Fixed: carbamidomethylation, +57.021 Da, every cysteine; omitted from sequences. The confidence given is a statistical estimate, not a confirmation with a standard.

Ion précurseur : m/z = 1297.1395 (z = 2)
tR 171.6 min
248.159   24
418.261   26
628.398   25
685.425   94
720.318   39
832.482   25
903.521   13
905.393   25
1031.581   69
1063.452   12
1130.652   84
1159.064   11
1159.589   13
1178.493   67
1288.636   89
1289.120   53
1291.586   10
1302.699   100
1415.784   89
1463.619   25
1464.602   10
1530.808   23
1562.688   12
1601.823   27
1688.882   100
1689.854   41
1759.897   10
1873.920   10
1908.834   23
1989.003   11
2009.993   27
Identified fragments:
| m/z | ion |
|---|---|
| 248.159 | y2 |
| 418.261 | y4 |
| 628.398 | y6 |
| 685.425 | y7 |
| 720.318 | b6 |
| 832.482 | y8 |
| 903.521 | y9 |
| 905.393 | b8 |
| 1031.581 | y11 |
| 1063.452 | b10 |
| 1130.652 | y12 |
| 1159.064 | y24^2 |
| 1178.493 | b11 |
| 1288.636 | p-NH3^2 |
| 1291.586 | b12 |
| 1302.699 | y14 |
| 1415.784 | y15 |
| 1463.619 | b14 |
| 1530.808 | y16 |
| 1562.688 | b15 |
| 1601.823 | y17 |
| 1688.882 | y18 |
| 1759.897 | y19 |
| 1873.920 | y20 |
| 1908.834 | b19 |
| 1989.003 | y21 |
Best match: FEAEKDNASADIGDVGAAFGPIAVTK
Estimated confidence: 0.99
Next best: none in contention
Mods: none; Chemical formula: C114H177N29O40; Protein: ABC transporter, periplasmic binding protein (PP_1726, Q88M48); Residues: 81-106; Species: Pseudomonas putida; Stretches of unproven order: F1-E2, A3-K5, G13-D14, G16-A17, P21-I22, A23-V24, T25-K26

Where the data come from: Taxon: Pseudomonas putida KT2440. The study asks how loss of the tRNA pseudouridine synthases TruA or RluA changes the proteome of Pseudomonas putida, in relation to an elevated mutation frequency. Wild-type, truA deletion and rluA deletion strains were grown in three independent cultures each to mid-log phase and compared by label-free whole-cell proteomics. Sample conditions: strain: PaW85 (KT2440 isogenic); material: whole cells; genotype: rluA deletion; medium: M9 glucose + casamino acids; time: mid-log phase. enzyme=trypsin. Instrument | LTQ Orbitrap XL.